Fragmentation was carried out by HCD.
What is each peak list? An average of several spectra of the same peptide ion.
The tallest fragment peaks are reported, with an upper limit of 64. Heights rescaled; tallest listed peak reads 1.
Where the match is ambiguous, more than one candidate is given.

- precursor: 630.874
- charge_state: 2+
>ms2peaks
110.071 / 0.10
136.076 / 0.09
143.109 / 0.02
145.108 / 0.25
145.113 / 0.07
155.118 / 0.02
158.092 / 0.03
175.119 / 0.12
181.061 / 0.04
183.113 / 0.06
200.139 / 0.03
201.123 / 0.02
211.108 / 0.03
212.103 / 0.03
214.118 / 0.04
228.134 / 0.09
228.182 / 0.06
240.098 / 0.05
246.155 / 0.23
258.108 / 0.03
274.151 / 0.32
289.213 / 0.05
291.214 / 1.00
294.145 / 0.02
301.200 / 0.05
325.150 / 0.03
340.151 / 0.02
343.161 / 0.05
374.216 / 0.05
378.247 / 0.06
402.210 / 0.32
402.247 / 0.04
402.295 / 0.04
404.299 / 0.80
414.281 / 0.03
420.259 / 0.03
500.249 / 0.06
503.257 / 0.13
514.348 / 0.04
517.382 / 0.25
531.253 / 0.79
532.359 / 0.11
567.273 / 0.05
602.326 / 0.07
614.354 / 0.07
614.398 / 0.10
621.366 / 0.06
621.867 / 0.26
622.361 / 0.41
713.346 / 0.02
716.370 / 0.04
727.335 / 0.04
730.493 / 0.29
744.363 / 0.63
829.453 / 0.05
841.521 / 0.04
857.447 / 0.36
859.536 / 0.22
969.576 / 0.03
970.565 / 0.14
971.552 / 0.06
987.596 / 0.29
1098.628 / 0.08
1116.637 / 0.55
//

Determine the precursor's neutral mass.
Subtract 1.00728 from the m/z and multiply the result by 2: 1259.733 Da.

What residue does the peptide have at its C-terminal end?
Lysine [K].

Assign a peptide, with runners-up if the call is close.
[iTRAQ4plex]-EQEVNILK[iTRAQ4plex]
Certainty: 0.99

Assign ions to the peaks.
y1 291.214, y2 404.299, y3 517.382, y5 730.493, y6 859.536, y7 987.596, b1 274.151, b2 402.210, b3 531.253, b5 744.363, b6 857.447, y4-NH3 614.398, y6-H2O 841.521, y7-H2O 969.576, b5-NH3 727.335, a1 246.155, a2 374.216, a3 503.257, a5 716.370, a6 829.453, p-H2O++ 621.867, p-NH3++ 622.361, int. NI-CO 200.139, int. VN 214.118, int. NI 228.134, int. QE-H2O 240.098, int. QE 258.108, int. EVN-H2O 325.150, int. EVN 343.161, cleaved tag 145.108

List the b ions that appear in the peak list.
b1, b2, b3, b5 and b6.

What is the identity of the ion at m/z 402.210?
The peak at m/z 402.210 belongs to b2, i.e. the first 2 residues (EQ), charge 1+.